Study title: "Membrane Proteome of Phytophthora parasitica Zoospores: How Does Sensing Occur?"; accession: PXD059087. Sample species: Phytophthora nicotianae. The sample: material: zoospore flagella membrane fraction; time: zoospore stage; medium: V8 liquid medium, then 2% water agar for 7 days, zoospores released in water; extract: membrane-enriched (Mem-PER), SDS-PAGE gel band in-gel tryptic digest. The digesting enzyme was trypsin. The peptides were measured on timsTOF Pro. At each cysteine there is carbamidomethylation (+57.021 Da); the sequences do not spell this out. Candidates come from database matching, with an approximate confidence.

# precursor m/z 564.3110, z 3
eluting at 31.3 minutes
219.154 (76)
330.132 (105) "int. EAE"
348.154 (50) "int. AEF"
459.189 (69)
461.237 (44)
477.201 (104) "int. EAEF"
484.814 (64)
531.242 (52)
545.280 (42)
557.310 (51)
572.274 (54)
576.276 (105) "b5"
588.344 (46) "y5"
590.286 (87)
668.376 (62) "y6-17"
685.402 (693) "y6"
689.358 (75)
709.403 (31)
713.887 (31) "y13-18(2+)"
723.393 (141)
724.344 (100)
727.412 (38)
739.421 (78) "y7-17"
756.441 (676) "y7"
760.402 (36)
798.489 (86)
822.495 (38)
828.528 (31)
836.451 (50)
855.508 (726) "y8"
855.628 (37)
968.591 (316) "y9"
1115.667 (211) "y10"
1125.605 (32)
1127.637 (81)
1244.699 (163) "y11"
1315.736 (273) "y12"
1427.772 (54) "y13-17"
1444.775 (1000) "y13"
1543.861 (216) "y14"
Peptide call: FVEAEFIVAPIRGDK (prob. 99%)
PTMs: none
Calculated mass: 1689.9090 Da
Precursor error: +1.3 ppm
Explained intensity: 79%
Cleavages seen: 10 of 14
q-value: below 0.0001
Precursor neutral mass: 1689.911 Da